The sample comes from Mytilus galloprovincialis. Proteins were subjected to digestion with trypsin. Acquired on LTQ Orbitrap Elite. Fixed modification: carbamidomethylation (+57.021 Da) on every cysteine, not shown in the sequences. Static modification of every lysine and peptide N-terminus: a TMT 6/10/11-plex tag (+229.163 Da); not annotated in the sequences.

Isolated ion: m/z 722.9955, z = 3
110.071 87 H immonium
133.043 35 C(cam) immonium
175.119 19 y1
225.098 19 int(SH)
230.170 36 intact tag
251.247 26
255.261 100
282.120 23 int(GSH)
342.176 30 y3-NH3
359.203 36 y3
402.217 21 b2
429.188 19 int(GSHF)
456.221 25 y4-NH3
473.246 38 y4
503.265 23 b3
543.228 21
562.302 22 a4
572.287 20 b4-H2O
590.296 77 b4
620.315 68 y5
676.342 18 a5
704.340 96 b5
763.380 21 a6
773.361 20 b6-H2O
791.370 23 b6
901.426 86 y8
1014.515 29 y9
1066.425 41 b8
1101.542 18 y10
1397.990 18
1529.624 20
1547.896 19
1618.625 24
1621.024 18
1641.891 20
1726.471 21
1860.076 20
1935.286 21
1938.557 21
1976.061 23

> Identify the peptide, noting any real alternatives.
GDTSNSCDSLGSHFNPSR (very strong, 99%)